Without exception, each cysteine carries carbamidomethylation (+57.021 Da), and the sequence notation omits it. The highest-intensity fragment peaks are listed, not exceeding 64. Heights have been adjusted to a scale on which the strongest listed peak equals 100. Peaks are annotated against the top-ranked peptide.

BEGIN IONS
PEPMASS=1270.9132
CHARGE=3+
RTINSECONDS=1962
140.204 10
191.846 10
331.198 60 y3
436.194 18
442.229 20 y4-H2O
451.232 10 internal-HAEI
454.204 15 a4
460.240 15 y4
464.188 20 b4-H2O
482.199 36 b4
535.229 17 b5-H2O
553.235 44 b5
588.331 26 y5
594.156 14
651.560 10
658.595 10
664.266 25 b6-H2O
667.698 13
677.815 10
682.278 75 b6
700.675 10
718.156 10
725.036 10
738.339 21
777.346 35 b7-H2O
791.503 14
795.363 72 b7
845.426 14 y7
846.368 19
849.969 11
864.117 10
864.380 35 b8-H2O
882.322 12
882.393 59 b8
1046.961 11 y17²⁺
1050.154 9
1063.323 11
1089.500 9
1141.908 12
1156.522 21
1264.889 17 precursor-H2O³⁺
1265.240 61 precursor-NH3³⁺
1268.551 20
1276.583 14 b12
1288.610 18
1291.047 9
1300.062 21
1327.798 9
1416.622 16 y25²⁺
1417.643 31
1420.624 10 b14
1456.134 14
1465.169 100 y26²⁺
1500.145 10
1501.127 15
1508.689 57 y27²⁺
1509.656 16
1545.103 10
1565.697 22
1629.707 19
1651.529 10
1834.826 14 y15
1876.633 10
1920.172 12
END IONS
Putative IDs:
1) EQSHAEISPPAESGQAVEECKEEGEEKQEKEPSK (0.90)
Mods: only the fixed ones
Elemental formula: C156H248N44O65S
Calculated mass: 3809.7174 Da
Error: +0.1 ppm
Bond coverage: 14 of 33
Protein match: A-kinase anchor protein 12 (AKAP12, Q02952)
Residues: 246-279
Species: Homo sapiens
Observed mass: 3809.718 Da
Order not fixed by the main ion series: E1-H4, P10-E12, S13-G14, Q15-V17, C20-K27, Q28-E29, P32-K34

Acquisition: Sample species: Homo sapiens. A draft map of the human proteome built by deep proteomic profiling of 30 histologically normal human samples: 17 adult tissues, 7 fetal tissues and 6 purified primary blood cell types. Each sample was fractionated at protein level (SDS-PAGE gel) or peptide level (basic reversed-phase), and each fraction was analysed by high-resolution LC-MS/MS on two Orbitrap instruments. The peptides come from proteins digested with trypsin. Fragmented using HCD.